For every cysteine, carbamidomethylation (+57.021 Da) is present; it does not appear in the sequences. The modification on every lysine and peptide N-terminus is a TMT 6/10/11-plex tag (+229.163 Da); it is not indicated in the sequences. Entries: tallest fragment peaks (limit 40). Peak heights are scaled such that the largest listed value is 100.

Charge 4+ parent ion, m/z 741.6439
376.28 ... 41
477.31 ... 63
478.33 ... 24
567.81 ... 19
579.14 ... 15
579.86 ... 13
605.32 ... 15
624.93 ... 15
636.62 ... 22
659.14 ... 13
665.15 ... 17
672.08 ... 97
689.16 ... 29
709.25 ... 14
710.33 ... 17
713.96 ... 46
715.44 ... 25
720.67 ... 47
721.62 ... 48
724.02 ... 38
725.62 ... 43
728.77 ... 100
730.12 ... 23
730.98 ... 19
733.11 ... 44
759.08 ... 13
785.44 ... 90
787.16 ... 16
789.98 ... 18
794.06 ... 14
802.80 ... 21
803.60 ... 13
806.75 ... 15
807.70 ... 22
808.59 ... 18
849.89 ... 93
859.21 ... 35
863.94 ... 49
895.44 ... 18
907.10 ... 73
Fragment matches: y1 +K = 376.28 | y2 +T = 477.31 | y3 +Q = 605.32 | b8^2 = 636.62 | b9^2 +A = 672.08 | b10^2 +L = 728.77 | b12^2 +IE = 849.89 | y2+i = 478.33
Peptide: NHMWIFVNALIENPTFDSQTK (90%)
Modified residues: only the fixed ones
Elemental formula: C130[13C]8H209N31[15N]2O37S
Precursor mass error: +1.6 ppm
Explained intensity: 34%
Source protein: DNA topoisomerase 2-alpha (TOP2A, P11388)
Location: 358-378
Observed mass: 2962.546 Da

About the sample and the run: The sample was prepared from Homo sapiens. The sample: material: cells; health: high grade serous ovarian cancer; extract: acetyl-lysine peptide enrichment (acetylome); multiplexed conditions: cell line pairs (platinum-sensitive and resistant), carboplatin 8 h, 24 h or vehicle, plus bridge channel. Proteins were subjected to digestion with trypsin. These are CID spectra acquired on Orbitrap Fusion. Expect fragment mass errors of up to 0.5 m/z.